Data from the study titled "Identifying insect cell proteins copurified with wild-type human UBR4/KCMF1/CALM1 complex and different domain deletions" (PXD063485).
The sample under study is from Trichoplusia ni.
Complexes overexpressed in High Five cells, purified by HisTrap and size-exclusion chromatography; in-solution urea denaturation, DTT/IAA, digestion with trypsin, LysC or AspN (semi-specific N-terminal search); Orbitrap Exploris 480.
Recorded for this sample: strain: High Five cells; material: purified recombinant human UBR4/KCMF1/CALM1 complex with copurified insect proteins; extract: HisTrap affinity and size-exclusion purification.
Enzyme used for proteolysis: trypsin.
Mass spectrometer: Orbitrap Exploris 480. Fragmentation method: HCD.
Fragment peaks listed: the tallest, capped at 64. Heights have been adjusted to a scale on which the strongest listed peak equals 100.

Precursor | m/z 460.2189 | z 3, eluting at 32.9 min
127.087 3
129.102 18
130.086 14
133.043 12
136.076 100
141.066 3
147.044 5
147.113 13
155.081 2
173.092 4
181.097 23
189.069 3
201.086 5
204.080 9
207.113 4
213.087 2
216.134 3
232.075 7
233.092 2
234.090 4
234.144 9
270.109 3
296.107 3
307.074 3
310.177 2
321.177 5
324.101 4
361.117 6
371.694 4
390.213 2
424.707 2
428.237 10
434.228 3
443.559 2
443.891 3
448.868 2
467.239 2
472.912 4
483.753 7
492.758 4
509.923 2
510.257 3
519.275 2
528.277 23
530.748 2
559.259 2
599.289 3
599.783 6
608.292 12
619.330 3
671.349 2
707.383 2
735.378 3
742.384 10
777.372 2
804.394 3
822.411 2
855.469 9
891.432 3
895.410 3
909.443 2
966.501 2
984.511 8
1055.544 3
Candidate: YC(cam)AEIAH(cam)GVSSK
Reliability: likely
Explained peaks: 129.102 is y1-H2O, 130.086 is y1-NH3, 133.043 is imm C(cam), 136.076 is imm Y, 147.113 is y1, 173.092 is internal-AE-CO, 201.086 is internal-AE, 204.080 is internal-C(cam)A-CO, 216.134 is y2-H2O, 232.075 is internal-C(cam)A, 234.144 is y2, 296.107 is a2, 321.177 is y3, 324.101 is b2, 361.117 is internal-C(cam)AE, 371.694 is y7++, 428.237 is y8++, 483.753 is y9-H2O++, 492.758 is y9++, 519.275 is y10-H2O++, 528.277 is y10++, 599.289 is y11-H2O++, 599.783 is y11-NH3++, 608.292 is y11++, 671.349 is y6, 742.384 is y7, 855.469 is y8, 966.501 is y9-H2O, 984.511 is y9, 1055.544 is y10